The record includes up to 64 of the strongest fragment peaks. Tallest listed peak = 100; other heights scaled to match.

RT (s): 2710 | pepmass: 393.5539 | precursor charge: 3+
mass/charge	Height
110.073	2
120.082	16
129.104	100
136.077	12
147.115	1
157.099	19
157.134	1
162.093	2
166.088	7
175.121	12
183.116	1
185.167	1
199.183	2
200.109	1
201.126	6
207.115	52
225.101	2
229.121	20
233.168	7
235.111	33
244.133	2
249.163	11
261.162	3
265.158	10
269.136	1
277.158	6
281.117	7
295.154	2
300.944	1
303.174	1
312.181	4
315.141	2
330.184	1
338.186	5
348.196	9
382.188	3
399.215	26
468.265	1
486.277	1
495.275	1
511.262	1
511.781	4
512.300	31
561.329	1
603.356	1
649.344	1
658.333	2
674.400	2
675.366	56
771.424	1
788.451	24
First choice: GVSFIYISHR
ID confidence: 0.99
Monoisotopic mass: 1177.6244 Da; Mass error: +13.1 ppm; Backbone bonds with an ion: 8 of 9; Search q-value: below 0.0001; Precursor neutral mass: 1177.640 Da; Order not shown by the fragments: G1-V2
Interpreted peaks: 175.12 y1, 312.18 y2, 399.22 y3, 200.11 y3++, 512.30 y4, 675.37 y5, 338.19 y5++, 788.45 y6, 468.27 y7++, 511.78 y8++, 157.10 b2, 244.13 b3, 295.15 y2-NH3, 382.19 y3-NH3, 495.28 y4-NH3, 658.33 y5-NH3, 771.42 y6-NH3, 486.28 b5-H2O, 649.34 b6-H2O, 129.10 a2, 183.12 int IS-H2O, 201.13 int IS, 207.12 int SF-CO, 225.10 int SH, 233.17 int FI-CO, 235.11 int SF, 249.16 int IY-CO, 261.16 int FI, 277.16 int IY, 330.18 int SFI-H2O, 348.20 int SFI, 511.26 int SFIY, 110.07 imm. H, 120.08 imm. F, 136.08 imm. Y

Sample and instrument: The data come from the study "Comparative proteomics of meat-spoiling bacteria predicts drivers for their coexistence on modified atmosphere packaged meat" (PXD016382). Digest: trypsin. Data were collected with HCD fragmentation on Q Exactive HF-X.